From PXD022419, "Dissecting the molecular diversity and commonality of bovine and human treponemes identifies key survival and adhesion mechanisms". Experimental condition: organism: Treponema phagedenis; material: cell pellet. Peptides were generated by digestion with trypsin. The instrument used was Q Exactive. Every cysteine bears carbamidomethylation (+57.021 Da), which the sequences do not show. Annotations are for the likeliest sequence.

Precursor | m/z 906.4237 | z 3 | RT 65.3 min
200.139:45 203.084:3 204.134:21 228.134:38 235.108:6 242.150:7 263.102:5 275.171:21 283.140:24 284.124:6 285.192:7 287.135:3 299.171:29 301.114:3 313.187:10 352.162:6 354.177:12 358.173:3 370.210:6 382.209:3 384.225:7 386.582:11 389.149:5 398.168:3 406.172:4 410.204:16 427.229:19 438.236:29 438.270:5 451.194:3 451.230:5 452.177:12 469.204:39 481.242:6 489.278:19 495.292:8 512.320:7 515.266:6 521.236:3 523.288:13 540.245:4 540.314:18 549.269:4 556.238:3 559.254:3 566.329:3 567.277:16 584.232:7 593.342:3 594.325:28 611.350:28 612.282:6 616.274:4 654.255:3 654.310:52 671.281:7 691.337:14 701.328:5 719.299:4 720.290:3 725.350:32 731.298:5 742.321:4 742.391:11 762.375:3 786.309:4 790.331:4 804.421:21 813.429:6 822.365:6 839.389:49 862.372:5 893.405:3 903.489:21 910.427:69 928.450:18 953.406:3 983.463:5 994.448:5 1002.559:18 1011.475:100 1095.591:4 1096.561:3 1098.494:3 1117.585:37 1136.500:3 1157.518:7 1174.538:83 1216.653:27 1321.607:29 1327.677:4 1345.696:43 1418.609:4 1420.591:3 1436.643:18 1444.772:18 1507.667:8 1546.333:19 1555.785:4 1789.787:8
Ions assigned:
204.134: y2
275.171: y3
438.236: y4
567.277: y5
654.310: y6
725.350: y7
839.389: y8
910.427: y9
1011.475: y10
1174.538: y11
1321.607: y12
1436.643: y13
1507.667: y14
228.134: b2
299.171: b3
370.210: b4
427.229: b5
540.314: b6
611.350: b7
742.391: b8
813.429: b9
928.450: b10
549.269: y5-H2O
822.365: y8-NH3
893.405: y9-NH3
994.448: y10-NH3
1157.518: y11-NH3
410.204: b5-NH3
523.288: b6-NH3
593.342: b7-H2O
594.325: b7-NH3
200.139: a2
512.320: a6
203.084: internal AM
235.108: internal YA
242.150: internal AGL
263.102: internal DF
283.140: internal PAN
284.124: internal ADP
287.135: internal TAN
301.114: internal NAD
313.187: internal IAAG
354.177: internal PANA
358.173: internal TANA
389.149: internal AMAD
398.168: internal DPAN
469.204: internal PANAD
616.274: internal PANADF
Best hit: NIAAGLAMADPANADFYTANASEYAGK
Confidence in the match: almost certain, 99%
Molecular formula: C118H177N31O41S; Calculated mass: 2716.2439 Da; Intensity explained: 69%; Backbone bonds with an ion: 22 of 26; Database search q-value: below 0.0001; Residues the ladder does not order: N1-I2, P11-N13, G26-K27